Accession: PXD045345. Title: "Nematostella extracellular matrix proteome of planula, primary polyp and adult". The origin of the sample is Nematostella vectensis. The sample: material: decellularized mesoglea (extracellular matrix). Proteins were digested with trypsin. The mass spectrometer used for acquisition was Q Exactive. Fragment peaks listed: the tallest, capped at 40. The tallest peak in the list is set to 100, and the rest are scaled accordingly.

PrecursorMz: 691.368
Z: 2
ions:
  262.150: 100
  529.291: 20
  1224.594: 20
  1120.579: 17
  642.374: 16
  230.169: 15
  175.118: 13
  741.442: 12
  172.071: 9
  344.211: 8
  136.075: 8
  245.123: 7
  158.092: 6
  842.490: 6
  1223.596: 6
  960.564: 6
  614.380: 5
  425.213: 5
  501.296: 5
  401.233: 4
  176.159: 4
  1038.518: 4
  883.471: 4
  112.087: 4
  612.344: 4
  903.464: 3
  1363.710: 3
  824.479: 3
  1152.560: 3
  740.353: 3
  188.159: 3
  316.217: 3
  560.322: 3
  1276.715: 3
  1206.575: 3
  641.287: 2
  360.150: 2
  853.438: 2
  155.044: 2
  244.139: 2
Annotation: 112.087 (R-NH3 immonium); 136.075 (Y immonium); 158.092 (y1-NH3); 175.118 (y1); 230.169 (cleaved tag); 244.139 (y2-H2O); 245.123 (y2-NH3); 262.150 (y2); 316.217 (a1); 344.211 (b1); 360.150 (y3-NH3); 401.233 (b2); 501.296 (a3); 529.291 (b3); 614.380 (a4); 641.287 (y5); 642.374 (b4); 740.353 (y6); 741.442 (b5); 824.479 (b6-H2O); 842.490 (b6); 853.438 (y7); 1038.518 (y9); 1120.579 (b8)
Call: (tmt)-NGQIVTYDSR
ID confidence: 99%
PTMs: a TMT 6/10/11-plex tag on the N-terminus; Molecular formula: C56[13C]4H97N16[15N]O20; Calculated mass: 1380.7200 Da; Bond coverage: 8 of 9; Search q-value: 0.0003; Measured neutral mass: 1380.721 Da; Residues whose order the peaks leave open: Y7-D8